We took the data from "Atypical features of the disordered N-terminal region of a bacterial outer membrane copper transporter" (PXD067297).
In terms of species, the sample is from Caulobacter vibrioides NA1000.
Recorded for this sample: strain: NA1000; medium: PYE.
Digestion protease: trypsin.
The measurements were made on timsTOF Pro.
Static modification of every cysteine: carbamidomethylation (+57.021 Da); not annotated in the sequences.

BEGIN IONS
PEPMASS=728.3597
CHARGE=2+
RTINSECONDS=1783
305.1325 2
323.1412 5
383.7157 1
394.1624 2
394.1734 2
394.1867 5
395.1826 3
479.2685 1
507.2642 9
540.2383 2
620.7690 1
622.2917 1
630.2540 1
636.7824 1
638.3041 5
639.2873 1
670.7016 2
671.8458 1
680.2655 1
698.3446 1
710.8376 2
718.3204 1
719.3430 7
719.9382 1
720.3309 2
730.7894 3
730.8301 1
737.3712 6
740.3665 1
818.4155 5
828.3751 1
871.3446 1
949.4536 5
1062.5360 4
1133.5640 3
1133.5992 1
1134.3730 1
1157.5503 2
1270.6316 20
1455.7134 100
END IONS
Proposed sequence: NAHAIMVPGGFGER, secure
Calculated monoisotopic mass: 1454.7089 Da; Precursor mass error: -2.8 ppm; Explained intensity: 82%; Bonds covered: 7 of 13; Neutral mass: 1454.705 Da; Specificity: one end was not made by the enzyme; Order not shown by the fragments: N1-A2, G9-R14
Matched peaks:
mz,ion
305.1325,b3-H2O
323.1412,b3
394.1867,b4
479.2685,a5
507.2642,b5
622.2917,y6
638.3041,b6
719.3430,y7
737.3712,b7
818.4155,y8
949.4536,y9
1062.5360,y10
1133.5640,y11
1270.6316,y12
1455.7134,parent